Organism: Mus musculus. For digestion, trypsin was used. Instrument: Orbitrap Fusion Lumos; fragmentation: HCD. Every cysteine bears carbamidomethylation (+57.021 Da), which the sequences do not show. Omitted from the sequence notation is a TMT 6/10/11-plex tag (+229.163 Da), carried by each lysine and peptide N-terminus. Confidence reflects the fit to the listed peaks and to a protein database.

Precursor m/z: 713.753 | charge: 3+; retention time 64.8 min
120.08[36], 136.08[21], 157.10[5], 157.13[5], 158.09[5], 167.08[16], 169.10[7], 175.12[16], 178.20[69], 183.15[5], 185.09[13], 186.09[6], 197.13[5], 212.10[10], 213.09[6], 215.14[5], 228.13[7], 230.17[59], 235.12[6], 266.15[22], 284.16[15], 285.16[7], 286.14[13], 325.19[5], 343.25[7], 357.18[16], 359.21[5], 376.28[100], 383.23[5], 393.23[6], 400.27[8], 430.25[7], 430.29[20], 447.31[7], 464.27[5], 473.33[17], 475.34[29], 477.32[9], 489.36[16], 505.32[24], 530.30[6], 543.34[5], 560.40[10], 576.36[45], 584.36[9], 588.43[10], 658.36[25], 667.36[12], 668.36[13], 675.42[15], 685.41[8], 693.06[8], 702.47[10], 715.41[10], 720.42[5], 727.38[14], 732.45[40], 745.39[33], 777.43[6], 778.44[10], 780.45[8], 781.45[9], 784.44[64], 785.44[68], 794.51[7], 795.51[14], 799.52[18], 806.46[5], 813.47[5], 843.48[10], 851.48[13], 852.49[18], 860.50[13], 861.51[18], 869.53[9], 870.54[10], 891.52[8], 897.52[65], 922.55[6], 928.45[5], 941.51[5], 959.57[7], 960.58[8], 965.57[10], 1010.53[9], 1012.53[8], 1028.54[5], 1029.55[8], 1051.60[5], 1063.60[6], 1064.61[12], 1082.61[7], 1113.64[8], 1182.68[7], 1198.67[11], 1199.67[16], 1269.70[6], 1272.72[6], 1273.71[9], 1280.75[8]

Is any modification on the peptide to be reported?
No.

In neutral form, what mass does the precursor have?
With 1.00728 as the proton mass, (m/z − 1.00728) × 3 = 2138.237 Da.

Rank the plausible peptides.
LSPGEALPSVVQGVAEK
How sure: 0.99
Close rivals: nothing close

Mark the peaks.
* 228.13 = internal GVA
* 230.17 = tag ion
* 266.15 = internal PSV-H2O
* 284.16 = internal PSV
* 285.16 = internal VQG
* 343.25 = b(1)
* 357.18 = internal GVAE
* 376.28 = y(1)
* 383.23 = internal PSVV
* 430.29 = b(2)
* 505.32 = y(2)
* 576.36 = y(3)
* 584.36 = b(4)
* 675.42 = y(4)
* 732.45 = y(5)
* 784.44 = b(6)
* 843.48 = y(6)-NH3
* 860.50 = y(6)
* 869.53 = a(7)
* 897.52 = b(7)
* 959.57 = y(7)
* 960.58 = y(7)+i
* 1063.60 = b(9)-H2O

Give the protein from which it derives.
Tensin-2 (Tns2, Q8CGB6), residues 940 to 956.

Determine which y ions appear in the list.
y1, y2, y3, y4, y5, y6 and y7.

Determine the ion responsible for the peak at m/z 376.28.
The signal at m/z 376.28 corresponds to y(1), namely the last residue (K), charge 1+.

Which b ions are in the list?
b1, b2, b4, b6 and b7.